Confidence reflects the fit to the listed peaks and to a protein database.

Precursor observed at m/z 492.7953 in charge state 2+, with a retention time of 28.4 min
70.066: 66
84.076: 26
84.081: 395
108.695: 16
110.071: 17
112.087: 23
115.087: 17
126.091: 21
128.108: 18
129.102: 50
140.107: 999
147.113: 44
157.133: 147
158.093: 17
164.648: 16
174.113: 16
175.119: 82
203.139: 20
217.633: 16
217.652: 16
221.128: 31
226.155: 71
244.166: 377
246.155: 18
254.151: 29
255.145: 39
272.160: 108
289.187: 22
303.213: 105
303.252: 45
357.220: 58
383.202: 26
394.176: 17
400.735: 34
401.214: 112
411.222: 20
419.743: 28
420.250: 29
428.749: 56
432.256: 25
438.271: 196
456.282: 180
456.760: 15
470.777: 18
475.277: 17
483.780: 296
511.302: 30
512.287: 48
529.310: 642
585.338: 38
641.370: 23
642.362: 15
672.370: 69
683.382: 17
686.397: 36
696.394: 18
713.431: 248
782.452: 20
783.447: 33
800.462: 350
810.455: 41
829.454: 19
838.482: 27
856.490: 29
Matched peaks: 147.113 (y1 +K), 303.213 (y2 +R), 432.256 (y3 +E), 529.310 (y4 +P), 713.431 (y5 +K[+56.0262]), 357.220 (y5(2+)), 800.462 (y6 +S), 400.735 (y6(2+)), 272.160 (b2 +K[+56.0262]S), 456.282 (b3 +K[+56.0262]), 838.482 (b6 +PER), 419.743 (b6(2+)), 129.102 (y1-H2O), 511.302 (y4-H2O), 512.287 (y4-NH3), 782.452 (y6-H2O), 254.151 (b2-H2O), 438.271 (b3-H2O), 157.133 (a1), 244.166 (a2), 383.202 (PER internal), 411.222 (K[+56.0262]PE internal), 70.066 (Imm-P), 84.081 (Imm-K-NH3), 112.087 (Imm-R-NH3)
Best candidate: K[+56.0262]SK[+56.0262]PERK
Match probability: 0.60
Other contenders: [+56.0262]-KSK[+56.0262]PERK (0.30)
Protein's organism: Homo sapiens; Neutral mass: 983.576 Da

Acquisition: The biological source of the sample is Homo sapiens. Experimental condition: strain: U2OS; material: cells (histone gel bands from total extract). Cleaved with trypsin. These are HCD spectra acquired on Q Exactive HF.